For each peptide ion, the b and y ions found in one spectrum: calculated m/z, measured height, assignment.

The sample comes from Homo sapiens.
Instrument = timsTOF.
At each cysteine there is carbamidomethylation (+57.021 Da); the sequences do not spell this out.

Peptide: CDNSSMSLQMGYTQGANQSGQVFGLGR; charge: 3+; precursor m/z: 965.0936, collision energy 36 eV
(232.140 24) (y2),
(345.224 45) (y3),
(388.724 24) (y7^2),
(390.108 14) (b3),
(402.246 26) (y4),
(477.140 26) (b4),
(524.780 46) (y10^2),
(549.314 48) (y5),
(564.172 25) (b5),
(581.802 40) (y11^2),
(617.320 30) (y12^2),
(645.831 24) (y13^2),
(648.383 100) (y6),
(695.212 31) (b6),
(709.860 34) (y14^2),
(760.384 40) (y15^2),
(776.441 29) (y7),
(782.244 11) (b7),
(833.463 21) (y8),
(841.916 33) (y16^2),
(870.427 22) (y17^2),
(895.328 18) (b8),
(920.495 21) (y9),
(935.947 32) (y18^2),
(999.976 32) (y19^2),
(1023.387 42) (b9),
(1048.553 24) (y10),
(1056.518 21) (y20^2),
(1100.034 26) (y21^2),
(1154.427 35) (b10),
(1162.596 21) (y11),
(1165.554 21) (y22^2),
(1211.449 11) (b11),
(1233.633 12) (y12),
(1252.586 26) (y24^2),
(1290.655 14) (y13),
(1309.608 25) (y25^2),
(1374.512 22) (b12),
(1418.714 9) (y14),
(1475.560 25) (b13),
(1603.619 18) (b14),
(1660.640 13) (b15)

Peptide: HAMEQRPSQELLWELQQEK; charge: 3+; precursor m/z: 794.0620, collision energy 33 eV
(209.103 65) (b2),
(404.214 37) (y3),
(469.186 25) (b4),
(533.248 26) (b9^2),
(537.285 90) (y8^2),
(593.827 52) (y9^2),
(597.245 43) (b5),
(597.770 91) (b10^2),
(645.357 49) (y5),
(654.312 100) (b11^2),
(710.854 80) (b12^2),
(774.399 43) (y6),
(803.893 51) (b13^2),
(814.420 78) (y13^2),
(868.415 66) (b14^2),
(937.431 23) (b8),
(956.500 61) (y15^2),
(960.479 21) (y7),
(988.986 74) (b16^2),
(1086.541 38) (y17^2),
(1122.060 55) (y18^2),
(1186.647 34) (y9),
(1307.616 18) (b11),
(1420.700 40) (b12)

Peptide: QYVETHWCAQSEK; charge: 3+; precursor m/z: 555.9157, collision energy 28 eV
(292.129 18) (b2),
(361.661 13) (y6^2),
(363.187 11) (y3),
(391.198 9) (b3),
(491.246 18) (y4),
(520.240 32) (b4),
(523.230 22) (y8^2),
(552.732 30) (b8^2),
(562.283 15) (y5),
(573.753 55) (y9^2),
(588.251 19) (b9^2),
(638.275 100) (y10^2),
(652.280 25) (b10^2),
(687.809 54) (y11^2),
(722.314 19) (y6),
(760.317 35) (b12^2),
(769.341 30) (y12^2),
(908.393 11) (y7),
(1045.452 9) (y8),
(1146.500 21) (y9),
(1175.494 18) (b9)

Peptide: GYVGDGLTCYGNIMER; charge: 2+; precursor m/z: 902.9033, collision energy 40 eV
(304.162 54) (y2),
(662.314 100) (b7),
(662.329 40) (y5),
(763.362 63) (b8),
(882.414 24) (y7),
(923.393 26) (b9),
(1143.478 35) (b11),
(1143.492 30) (y9),
(1370.604 15) (b13)

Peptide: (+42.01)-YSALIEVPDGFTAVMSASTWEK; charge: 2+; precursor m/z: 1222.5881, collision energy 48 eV
(364.150 81) (b3),
(462.235 81) (y3),
(477.234 57) (b4),
(563.282 85) (y4),
(590.318 54) (b5),
(650.314 48) (y5),
(719.361 67) (b6),
(721.352 46) (y6),
(808.384 62) (y7),
(818.429 53) (b7),
(1030.509 61) (b9),
(1087.531 44) (b10),
(1109.530 100) (y10),
(1414.667 47) (y13),
(1626.747 58) (y15),
(1636.793 49) (b15)